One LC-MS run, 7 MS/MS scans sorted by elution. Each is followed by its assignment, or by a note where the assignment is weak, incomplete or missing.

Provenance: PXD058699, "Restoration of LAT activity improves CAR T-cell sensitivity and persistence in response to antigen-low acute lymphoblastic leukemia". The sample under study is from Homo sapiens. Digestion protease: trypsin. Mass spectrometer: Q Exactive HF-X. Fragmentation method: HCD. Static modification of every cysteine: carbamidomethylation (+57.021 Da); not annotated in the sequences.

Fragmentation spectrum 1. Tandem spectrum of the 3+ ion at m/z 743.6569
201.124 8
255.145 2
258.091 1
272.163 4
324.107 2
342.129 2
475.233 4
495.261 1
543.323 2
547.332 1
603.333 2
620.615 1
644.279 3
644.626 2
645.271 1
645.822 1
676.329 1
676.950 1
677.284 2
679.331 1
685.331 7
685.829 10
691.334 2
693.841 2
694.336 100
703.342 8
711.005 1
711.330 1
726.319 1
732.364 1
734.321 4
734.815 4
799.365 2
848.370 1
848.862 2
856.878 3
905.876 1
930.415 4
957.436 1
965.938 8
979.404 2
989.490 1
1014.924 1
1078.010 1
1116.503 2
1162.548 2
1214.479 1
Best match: SLAFDSEHS[+79.9663]ADEKEKPCAK
Reliability: 90%
Other candidates: SLAFDS[+79.9663]EHSADEKEKPCAK (5%)
Positional isomers that this scan does not fully resolve.
Mods: phosphorylation on S9 | Monoisotopic mass: 2227.9457 Da | Share of listed intensity explained: 24% | Order not shown by the fragments: S1-L2, S6-D11, E12-K13, P16-K19
Annotated peaks under the best match: 475.233 [y4] | 603.333 [y5] | 732.364 [y6] | 989.490 [y8] | 495.261 [y8++] | 848.370 [y14++] | 905.876 [y15++] | 979.404 [y16++] | 1014.924 [y17++] | 676.950 [y17+++] | 201.124 [b2] | 272.163 [b3] | 691.334 [y12-H3PO4++] | 799.365 [y14-H3PO4++] | 856.878 [y15-H3PO4++] | 930.415 [y16-H3PO4++] | 965.938 [y17-H3PO4++] | 957.436 [b17-H3PO4++] | 711.005 [parent-H3PO4+++] | 677.284 [y17+++ isotope]

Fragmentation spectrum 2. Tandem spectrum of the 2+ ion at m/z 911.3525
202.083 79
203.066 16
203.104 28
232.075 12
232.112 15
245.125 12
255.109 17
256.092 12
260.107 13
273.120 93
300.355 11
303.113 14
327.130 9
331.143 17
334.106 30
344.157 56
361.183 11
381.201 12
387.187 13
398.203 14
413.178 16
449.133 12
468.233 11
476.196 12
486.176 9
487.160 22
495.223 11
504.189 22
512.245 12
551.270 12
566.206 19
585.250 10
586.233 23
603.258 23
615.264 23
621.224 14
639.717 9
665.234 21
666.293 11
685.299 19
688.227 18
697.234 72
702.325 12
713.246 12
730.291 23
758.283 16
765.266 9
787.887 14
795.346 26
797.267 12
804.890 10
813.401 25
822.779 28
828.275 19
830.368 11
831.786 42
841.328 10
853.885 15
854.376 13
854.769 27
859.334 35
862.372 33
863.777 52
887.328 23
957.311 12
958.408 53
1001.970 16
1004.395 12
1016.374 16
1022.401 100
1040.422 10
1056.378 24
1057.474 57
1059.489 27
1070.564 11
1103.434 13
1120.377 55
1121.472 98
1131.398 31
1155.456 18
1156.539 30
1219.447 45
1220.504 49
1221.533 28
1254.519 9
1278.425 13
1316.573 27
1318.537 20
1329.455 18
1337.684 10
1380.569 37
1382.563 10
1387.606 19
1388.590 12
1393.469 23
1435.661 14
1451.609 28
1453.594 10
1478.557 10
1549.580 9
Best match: NSAACVVYEDM[+15.9949]SHS[+79.9663]R
Reliability: 90%
Other candidates: NSAACVVYEDM[+15.9949]S[+79.9663]HSR (10%)
Positional isomers that this scan does not fully resolve.
Mods: oxidation on M11 and phosphorylation on S14 | Monoisotopic mass: 1820.6859 Da | Share of listed intensity explained: 49% | Order not shown by the fragments: N1-S2, S12-R15
Annotated peaks under the best match: 566.206 [y4] | 713.246 [y5] | 828.275 [y6] | 957.311 [y7] | 1120.377 [y8] | 1219.447 [y9] | 1478.557 [y11] | 1549.580 [y12] | 202.083 [b2] | 273.120 [b3] | 344.157 [b4] | 504.189 [b5] | 603.258 [b6] | 702.325 [b7] | 381.201 [y3-H3PO4] | 468.233 [y4-H3PO4] | 615.264 [y5-H3PO4] | 730.291 [y6-H3PO4] | 859.334 [y7-H3PO4] | 1022.401 [y8-H3PO4] | 1056.378 [y8-CH4SO] | 1121.472 [y9-H3PO4] | 1155.456 [y9-CH4SO] | 1254.519 [y10-CH4SO] | 1380.569 [y11-H3PO4] | 1451.609 [y12-H3PO4] | 255.109 [b3-H2O] | 256.092 [b3-NH3] | 327.130 [b4-NH3] | 486.176 [b5-H2O] | 487.160 [b5-NH3] | 585.250 [b6-H2O] | 586.233 [b6-NH3] | 685.299 [b7-NH3] | 245.125 [a3] | 476.196 [a5] | 862.372 [parent-H3PO4++] | 232.075 [int(AC)] | 232.112 [int(CV-CO)] | 260.107 [int(CV)] | 303.113 [int(AAC)] | 331.143 [int(ACV)]

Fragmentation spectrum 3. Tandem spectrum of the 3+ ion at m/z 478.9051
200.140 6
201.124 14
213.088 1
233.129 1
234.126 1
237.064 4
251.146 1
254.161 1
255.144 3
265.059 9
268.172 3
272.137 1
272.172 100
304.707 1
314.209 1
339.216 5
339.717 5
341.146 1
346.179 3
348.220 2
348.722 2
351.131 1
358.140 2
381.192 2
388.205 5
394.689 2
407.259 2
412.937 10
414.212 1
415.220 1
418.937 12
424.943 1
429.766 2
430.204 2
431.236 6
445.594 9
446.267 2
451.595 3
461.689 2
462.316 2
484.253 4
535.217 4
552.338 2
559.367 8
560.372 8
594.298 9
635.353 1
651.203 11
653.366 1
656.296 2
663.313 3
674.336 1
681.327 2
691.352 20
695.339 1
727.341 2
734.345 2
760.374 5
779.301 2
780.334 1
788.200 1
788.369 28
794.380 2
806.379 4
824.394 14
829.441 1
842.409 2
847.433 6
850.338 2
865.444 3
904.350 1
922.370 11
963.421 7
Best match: SILAKPSSS[+79.9663]PDPR
Reliability: 75%
Other candidates: SILAKPSS[+79.9663]SPDPR (15%); SILAKPS[+79.9663]SSPDPR (5%)
Positional isomers that this scan does not fully resolve.
Annotated peaks under the best match: 272.172 [y2] | 484.253 [y4] | 922.370 [y8] | 461.689 [y8++] | 674.336 [y12++] | 201.124 [b2] | 314.209 [b3] | 254.161 [y2-H2O] | 255.144 [y2-NH3] | 727.341 [y7-H3PO4] | 824.394 [y8-H3PO4] | 651.203 [int(PSSS[+79.9663]PD)]

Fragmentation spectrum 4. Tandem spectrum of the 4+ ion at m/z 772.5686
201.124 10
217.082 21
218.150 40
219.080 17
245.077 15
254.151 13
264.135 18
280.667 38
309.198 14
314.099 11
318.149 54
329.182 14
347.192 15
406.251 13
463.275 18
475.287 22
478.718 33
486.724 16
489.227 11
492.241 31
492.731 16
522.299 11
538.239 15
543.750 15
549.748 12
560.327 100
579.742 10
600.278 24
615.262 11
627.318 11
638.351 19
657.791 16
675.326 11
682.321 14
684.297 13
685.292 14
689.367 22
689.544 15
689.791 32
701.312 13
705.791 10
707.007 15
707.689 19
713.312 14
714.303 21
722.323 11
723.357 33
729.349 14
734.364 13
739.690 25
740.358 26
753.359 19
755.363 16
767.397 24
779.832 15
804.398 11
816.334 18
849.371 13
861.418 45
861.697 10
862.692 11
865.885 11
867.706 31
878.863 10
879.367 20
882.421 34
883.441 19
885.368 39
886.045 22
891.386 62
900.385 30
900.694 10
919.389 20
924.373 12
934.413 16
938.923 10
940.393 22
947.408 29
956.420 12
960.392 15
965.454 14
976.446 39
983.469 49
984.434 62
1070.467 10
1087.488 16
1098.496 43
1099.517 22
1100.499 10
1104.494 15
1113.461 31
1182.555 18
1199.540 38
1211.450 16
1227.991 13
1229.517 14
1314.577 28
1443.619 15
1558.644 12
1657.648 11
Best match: GLM[+15.9949]AGGRPEGQYS[+79.9663]EDEDTDTDEYKEAK
Reliability: 98%
Mods: oxidation on M3 and phosphorylation on S13 | Monoisotopic mass: 3086.2336 Da | Share of listed intensity explained: 29% | Order not shown by the fragments: G1-M3, A4-E14, A26-K27
Annotated peaks: 218.150 [y2] | 347.192 [y3] | 475.287 [y4] | 638.351 [y5] | 767.397 [y6] | 882.421 [y7] | 983.469 [y8] | 492.241 [y8++] | 1098.496 [y9] | 549.748 [y9++] | 1199.540 [y10] | 600.278 [y10++] | 1314.577 [y11] | 657.791 [y11++] | 1443.619 [y12] | 722.323 [y12++] | 1558.644 [y13] | 779.832 [y13++] | 318.149 [b3] | 201.124 [y2-NH3] | 329.182 [y3-H2O] | 965.454 [y8-H2O] | 713.312 [y12-H2O++] | 878.863 [y15-H3PO4++] | 960.392 [y16-H3PO4++] | 254.151 [b3-CH4SO] | 879.367 [y15-H3PO4++ isotope]

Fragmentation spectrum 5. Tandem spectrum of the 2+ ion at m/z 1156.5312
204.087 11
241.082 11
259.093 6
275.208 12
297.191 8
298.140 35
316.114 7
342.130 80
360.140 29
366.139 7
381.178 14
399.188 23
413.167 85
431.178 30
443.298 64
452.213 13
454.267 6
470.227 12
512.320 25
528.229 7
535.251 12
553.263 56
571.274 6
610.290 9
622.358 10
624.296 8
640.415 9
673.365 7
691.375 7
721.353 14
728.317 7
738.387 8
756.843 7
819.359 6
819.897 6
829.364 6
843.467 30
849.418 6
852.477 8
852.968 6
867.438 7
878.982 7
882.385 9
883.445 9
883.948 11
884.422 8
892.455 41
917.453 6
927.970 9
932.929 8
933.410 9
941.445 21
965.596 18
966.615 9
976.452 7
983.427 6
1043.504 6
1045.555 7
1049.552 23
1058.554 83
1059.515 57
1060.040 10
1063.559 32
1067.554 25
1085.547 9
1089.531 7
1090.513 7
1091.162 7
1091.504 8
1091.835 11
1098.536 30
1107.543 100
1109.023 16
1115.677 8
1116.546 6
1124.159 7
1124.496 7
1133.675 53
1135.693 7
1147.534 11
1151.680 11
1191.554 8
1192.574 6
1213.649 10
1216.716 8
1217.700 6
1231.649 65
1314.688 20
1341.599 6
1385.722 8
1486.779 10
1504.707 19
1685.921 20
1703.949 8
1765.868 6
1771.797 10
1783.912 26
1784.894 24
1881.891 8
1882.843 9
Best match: [+42.0106]-SETAPAETAT[+79.9663]PAPVEKS[+79.9663]PAKK
Reliability: 99%
Mods: acetylation on the N-terminus, phosphorylation on T10 and phosphorylation on S17 | Monoisotopic mass: 2311.0386 Da | Share of listed intensity explained: 55% | Order not shown by the fragments: S1-E2, A6-E7, A9-T10, P11-A12, P13-V14, P18-A19
Annotated peaks: 275.208 [y2] | 443.298 [y4] | 610.290 [y5] | 738.387 [y6] | 867.438 [y7] | 1063.559 [y9] | 1231.649 [y11] | 1881.891 [y17] | 941.445 [y17++] | 259.093 [b2] | 360.140 [b3] | 431.178 [b4] | 528.229 [b5] | 728.317 [b7] | 829.364 [b8] | 512.320 [y5-H3PO4] | 640.415 [y6-H3PO4] | 849.418 [y7-H2O] | 1045.555 [y9-H2O] | 1133.675 [y11-H3PO4] | 1213.649 [y11-H2O] | 1314.688 [y12-H3PO4] | 1385.722 [y13-H3PO4] | 1486.779 [y14-H3PO4] | 1783.912 [y17-H3PO4] | 892.455 [y17-H3PO4++] | 932.929 [y17-NH3++] | 927.970 [y18-H3PO4++] | 241.082 [b2-H2O] | 342.130 [b3-H2O] | 413.167 [b4-H2O] | 882.385 [b9-H2O] | 983.427 [b10-H3PO4] | 1771.797 [b17-H3PO4] | 1107.543 [parent-H3PO4++] | 1147.534 [parent-H2O++] | 297.191 [int(PAK)] | 298.140 [int(PAE)] | 399.188 [int(ETAP)] | 454.267 [int(PVEK)] | 470.227 [int(PAETA)] | 622.358 [int(PAPVEK)]

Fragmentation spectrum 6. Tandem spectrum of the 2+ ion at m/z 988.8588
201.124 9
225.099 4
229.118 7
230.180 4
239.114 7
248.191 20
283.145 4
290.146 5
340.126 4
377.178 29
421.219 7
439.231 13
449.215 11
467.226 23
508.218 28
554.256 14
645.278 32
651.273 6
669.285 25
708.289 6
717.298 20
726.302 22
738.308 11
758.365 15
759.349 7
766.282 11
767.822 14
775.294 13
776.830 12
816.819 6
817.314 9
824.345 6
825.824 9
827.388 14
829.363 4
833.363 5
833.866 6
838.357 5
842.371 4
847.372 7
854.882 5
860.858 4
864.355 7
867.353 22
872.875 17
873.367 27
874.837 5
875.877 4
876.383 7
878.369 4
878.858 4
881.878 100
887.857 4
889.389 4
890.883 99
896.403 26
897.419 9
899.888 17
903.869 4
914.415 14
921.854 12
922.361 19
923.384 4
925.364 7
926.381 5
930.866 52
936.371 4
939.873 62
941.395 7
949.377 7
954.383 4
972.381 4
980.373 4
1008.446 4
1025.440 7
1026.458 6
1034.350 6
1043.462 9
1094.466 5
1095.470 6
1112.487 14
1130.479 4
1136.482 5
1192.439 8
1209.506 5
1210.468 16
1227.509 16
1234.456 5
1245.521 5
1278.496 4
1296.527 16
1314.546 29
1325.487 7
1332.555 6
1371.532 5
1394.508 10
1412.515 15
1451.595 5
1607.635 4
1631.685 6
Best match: DLTHSDS[+79.9663]ESS[+79.9663]LHMSDR
Reliability: 98%
Mods: phosphorylation on S7 and phosphorylation on S10 | Monoisotopic mass: 1975.7020 Da | Share of listed intensity explained: 35% | Order not shown by the fragments: D1-L2, T3-H4, S7-S9, D15-R16
Annotated peaks: 290.146 [y2] | 377.178 [y3] | 508.218 [y4] | 645.278 [y5] | 758.365 [y6] | 925.364 [y7] | 229.118 [b2] | 467.226 [b4] | 554.256 [b5] | 669.285 [b6] | 827.388 [y7-H3PO4] | 914.415 [y8-H3PO4] | 1043.462 [y9-H3PO4] | 1210.468 [y10-H3PO4] | 1325.487 [y11-H3PO4] | 1412.515 [y12-H3PO4] | 775.294 [y13-H3PO4++] | 825.824 [y14-H3PO4++] | 449.215 [b4-H2O] | 651.273 [b6-H2O] | 738.308 [b7-H3PO4] | 867.353 [b8-H3PO4] | 954.383 [b9-H3PO4] | 1034.350 [b9-H2O] | 1234.456 [b11-H3PO4] | 1371.532 [b12-H3PO4] | 201.124 [a2] | 439.231 [a4] | 939.873 [parent-H3PO4++] | 340.126 [int(HSD)]

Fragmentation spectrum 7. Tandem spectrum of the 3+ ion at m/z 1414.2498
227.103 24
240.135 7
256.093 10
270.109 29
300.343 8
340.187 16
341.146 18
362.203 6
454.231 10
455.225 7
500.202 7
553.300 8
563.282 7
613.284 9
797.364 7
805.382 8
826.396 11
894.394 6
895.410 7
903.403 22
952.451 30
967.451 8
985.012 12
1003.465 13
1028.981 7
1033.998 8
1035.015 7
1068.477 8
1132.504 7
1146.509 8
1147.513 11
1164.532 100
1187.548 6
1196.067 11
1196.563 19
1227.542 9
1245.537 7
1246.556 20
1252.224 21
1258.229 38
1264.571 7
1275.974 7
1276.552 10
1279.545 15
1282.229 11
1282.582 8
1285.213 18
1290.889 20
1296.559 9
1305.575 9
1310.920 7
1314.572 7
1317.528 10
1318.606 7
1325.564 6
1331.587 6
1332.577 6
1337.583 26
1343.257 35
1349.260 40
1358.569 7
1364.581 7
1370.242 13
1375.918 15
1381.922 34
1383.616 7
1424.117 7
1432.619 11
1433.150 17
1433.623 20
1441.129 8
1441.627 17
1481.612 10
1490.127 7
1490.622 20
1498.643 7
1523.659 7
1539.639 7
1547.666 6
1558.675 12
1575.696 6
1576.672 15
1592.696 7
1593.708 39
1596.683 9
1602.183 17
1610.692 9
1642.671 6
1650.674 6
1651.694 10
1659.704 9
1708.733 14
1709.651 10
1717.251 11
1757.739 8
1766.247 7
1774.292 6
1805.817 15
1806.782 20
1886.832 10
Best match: DSAPELNVS[+79.9663]S[+79.9663]SETEEDKEEAKPDGEKDPDFNQSNGGTK
Reliability: 45%
Other candidates: DSAPELNVS[+79.9663]SS[+79.9663]ETEEDKEEAKPDGEKDPDFNQSNGGTK (30%); DSAPELNVSS[+79.9663]S[+79.9663]ETEEDKEEAKPDGEKDPDFNQSNGGTK (5%)
Positional isomers that this scan does not fully resolve.
Annotated peaks under the best match: 362.203 [y4] | 563.282 [y6] | 805.382 [y8] | 952.451 [y9] | 1164.532 [y11] | 1279.545 [y12] | 1593.708 [y15] | 797.364 [y15++] | 1708.733 [y16] | 1805.817 [y17] | 903.403 [y17++] | 967.451 [y18++] | 1196.067 [y22++] | 1433.150 [y26++] | 1757.739 [y31++] | 500.202 [b5] | 613.284 [b6] | 826.396 [b8] | 1481.612 [b26++] | 1146.509 [y11-H2O] | 1147.513 [y11-NH3] | 1575.696 [y15-H2O] | 1576.672 [y15-NH3] | 894.394 [y17-H2O++] | 1187.548 [y22-NH3++] | 1424.117 [y26-H2O++] | 1886.832 [y34-H3PO4++] | 256.093 [b3-H2O] | 895.410 [b9-H3PO4] | 1432.619 [b26-H3PO4++] | 1490.127 [b27-H3PO4++] | 1709.651 [b30-H2O++] | 270.109 [int(PDG)] | 340.187 [int(PEL)] | 454.231 [int(PELN)] | 553.300 [int(PELNV)] | 1196.563 [y22++ isotope] | 1490.622 [b27-H3PO4++ isotope]